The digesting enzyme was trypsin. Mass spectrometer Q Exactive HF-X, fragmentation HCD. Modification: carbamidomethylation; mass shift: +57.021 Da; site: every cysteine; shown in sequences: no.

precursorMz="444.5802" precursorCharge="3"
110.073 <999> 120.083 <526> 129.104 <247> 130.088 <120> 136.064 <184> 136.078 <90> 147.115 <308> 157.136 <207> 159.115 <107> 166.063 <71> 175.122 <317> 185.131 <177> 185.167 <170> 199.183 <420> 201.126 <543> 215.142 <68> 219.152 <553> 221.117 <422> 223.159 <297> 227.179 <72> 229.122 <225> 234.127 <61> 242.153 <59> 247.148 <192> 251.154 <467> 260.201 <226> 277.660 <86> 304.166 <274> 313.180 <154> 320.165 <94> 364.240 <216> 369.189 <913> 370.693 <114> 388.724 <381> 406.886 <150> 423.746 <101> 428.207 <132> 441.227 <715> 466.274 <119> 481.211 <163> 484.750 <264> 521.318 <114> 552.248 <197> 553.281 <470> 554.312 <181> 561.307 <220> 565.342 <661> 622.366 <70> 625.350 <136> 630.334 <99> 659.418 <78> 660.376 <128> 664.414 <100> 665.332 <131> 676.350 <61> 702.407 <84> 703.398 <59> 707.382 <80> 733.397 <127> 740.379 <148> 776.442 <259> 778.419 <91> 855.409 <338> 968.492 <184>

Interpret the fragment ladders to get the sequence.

Charge 3+ and m/z 444.5802 put the neutral mass of the precursor at 1330.719 Da.

y ladder (C-terminus first), start = water + proton (19.018):
y1 175.122: +156.104 = R
y2 304.166: +129.044 = E
y3 441.227: +137.061 = H
y4 554.312: +113.085 = L/I
y5 625.350: +71.038 = A
y6 740.379: +115.029 = D
y7 855.409: +115.030 = D
y8 968.492: +113.083 = L/I
End of the y ladder to MH+: 363.23 = a gap (residues unknown)

Reading the b ions from the N-terminus, with a proton (1.007) as the start:
b2 227.179: +226.172 = a gap consistent with L/I + L/I
b3 364.240: +137.061 = H
b 707.382: +343.142 = a gap (residues unknown)
b 778.419: +71.037 = A

Reading, N- to C-terminus: [226.172]HLDDALHER (unresolved stretches are given as masses). Leu and Ile weigh the same, so both are written L.

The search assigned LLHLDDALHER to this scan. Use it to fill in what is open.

Gap 226.172 -> LL (226.168)
Its calculated mass is 1330.699 Da, and the precursor gives 1330.719.

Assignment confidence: almost certain, 99%
Ions assigned: 175.122 = y1+; 304.166 = y2+; 441.227 = y3+; 221.117 = y3++; 554.312 = y4+; 277.660 = y4++; 625.350 = y5+; 313.180 = y5++; 740.379 = y6+; 370.693 = y6++; 855.409 = y7+; 428.207 = y7++; 968.492 = y8+; 484.750 = y8++; 553.281 = y9++; 369.189 = y9+++; 406.886 = y10+++; 227.179 = b2+; 364.240 = b3+; 707.382 = b6+; 778.419 = b7+; 199.183 = a2+; 481.211 = internal HLDD; 110.073 = imm. H